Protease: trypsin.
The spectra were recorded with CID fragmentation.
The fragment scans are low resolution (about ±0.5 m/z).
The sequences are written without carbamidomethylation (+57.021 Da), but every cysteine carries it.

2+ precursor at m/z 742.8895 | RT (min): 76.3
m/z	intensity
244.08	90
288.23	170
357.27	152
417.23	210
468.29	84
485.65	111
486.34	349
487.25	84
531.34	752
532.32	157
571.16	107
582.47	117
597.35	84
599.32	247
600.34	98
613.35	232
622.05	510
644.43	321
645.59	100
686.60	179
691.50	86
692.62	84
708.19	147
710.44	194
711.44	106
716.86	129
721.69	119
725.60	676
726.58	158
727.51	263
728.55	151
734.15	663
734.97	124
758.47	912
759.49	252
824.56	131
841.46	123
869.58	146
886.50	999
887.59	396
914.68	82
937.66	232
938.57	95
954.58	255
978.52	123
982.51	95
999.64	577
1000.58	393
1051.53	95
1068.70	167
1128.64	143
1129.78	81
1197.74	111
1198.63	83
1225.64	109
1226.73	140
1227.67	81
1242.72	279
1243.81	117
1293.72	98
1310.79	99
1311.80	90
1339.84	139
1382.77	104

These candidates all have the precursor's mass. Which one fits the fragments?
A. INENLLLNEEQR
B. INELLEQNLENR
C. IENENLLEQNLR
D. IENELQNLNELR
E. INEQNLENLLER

Candidate D, IENELQNLNELR. b and y ions with a match: 4 for A, 7 for B, 11 for C, 20 for D and 12 for E.

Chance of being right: 99%
Peak identities: 886.50 (y(7)+); 758.47 (y(6)+); 531.34 (y(4)+); 734.15 (precursor-H2O++); 999.64 (y(8)+); 622.05 (y(10)++); 887.59 (y(7)+ 13C); 1000.58 (y(8)+ 13C); 486.34 (b(4)+); 644.43 (y(5)+); 1242.72 (y(10)+); 727.51 (b(6)+); 954.58 (b(8)+); 759.49 (y(6)+ 13C); 599.32 (b(5)+); 417.23 (y(3)+); 710.44 (b(6)-NH3+); 686.60 (y(11)++); 288.23 (y(2)+); 1068.70 (b(9)+); 532.32 (y(4)+ 13C); 357.27 (b(3)+); 728.55 (b(6)+ 13C); 1128.64 (y(9)+); 841.46 (b(7)+); 1243.81 (y(10)+ 13C); 1197.74 (b(10)+); 1225.64 (y(10)-NH3+); 711.44 (b(6)-NH3+ 13C); 645.59 (y(5)+ 13C); 1310.79 (b(11)+); 1293.72 (b(11)-NH3+); 600.34 (b(5)+ 13C); 1051.53 (b(9)-NH3+); 1311.80 (b(11)+ 13C); 487.25 (b(4)+ 13C); 468.29 (b(4)-H2O+); 1198.63 (b(10)+ 13C); 1129.78 (y(9)+ 13C)